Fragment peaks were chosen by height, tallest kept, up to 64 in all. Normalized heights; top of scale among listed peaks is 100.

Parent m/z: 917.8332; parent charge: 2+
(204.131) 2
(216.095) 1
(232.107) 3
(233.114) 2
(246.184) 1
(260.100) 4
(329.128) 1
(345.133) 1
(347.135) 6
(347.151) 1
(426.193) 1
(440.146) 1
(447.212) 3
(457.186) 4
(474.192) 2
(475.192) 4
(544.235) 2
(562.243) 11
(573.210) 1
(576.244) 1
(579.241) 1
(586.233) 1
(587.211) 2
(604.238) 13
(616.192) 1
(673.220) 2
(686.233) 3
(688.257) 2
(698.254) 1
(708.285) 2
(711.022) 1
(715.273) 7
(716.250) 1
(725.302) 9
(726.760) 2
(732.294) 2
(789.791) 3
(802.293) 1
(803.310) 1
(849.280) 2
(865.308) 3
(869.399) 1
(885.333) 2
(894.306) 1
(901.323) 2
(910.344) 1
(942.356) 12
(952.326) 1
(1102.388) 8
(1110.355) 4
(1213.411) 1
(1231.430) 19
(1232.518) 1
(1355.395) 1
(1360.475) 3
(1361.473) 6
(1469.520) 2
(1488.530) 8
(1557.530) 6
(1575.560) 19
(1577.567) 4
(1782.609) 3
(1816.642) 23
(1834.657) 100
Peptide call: C(cam)VSQEEC(cam)GC(cam)YDNEGK (prob. 0.99)
Theoretical neutral mass: 1833.6604 Da; Mass error: -4.7 ppm; Matched intensity: 76%; Cleavages seen: 11 of 14; From protein: VWFD domain-containing protein (A0A8D0CRE4)
Identified fragments: 204.131 -> y2; 216.095 -> int SQ; 232.107 -> a2; 260.100 -> b2; 329.128 -> b3-H2O; 347.135 -> b3; 447.212 -> y4; 457.186 -> b4-H2O; 475.192 -> b4; 544.235 -> y5-H2O; 562.243 -> y5; 576.244 -> a5; 586.233 -> b5-H2O; 587.211 -> b5-NH3; 604.238 -> b5; 708.285 -> y6-NH3; 715.273 -> b6-H2O; 716.250 -> b6-NH3; 725.302 -> y6; 885.333 -> y7; 942.356 -> y8; 1102.388 -> y9; 1110.355 -> b9; 1213.411 -> y10-H2O; 1231.430 -> y10; 1360.475 -> y11; 1488.530 -> y12; 1557.530 -> y13-H2O; 1575.560 -> y13; 1834.657 -> prec

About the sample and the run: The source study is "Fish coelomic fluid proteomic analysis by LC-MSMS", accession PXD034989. enzyme=trypsin. The instrument in this experiment was timsTOF Pro.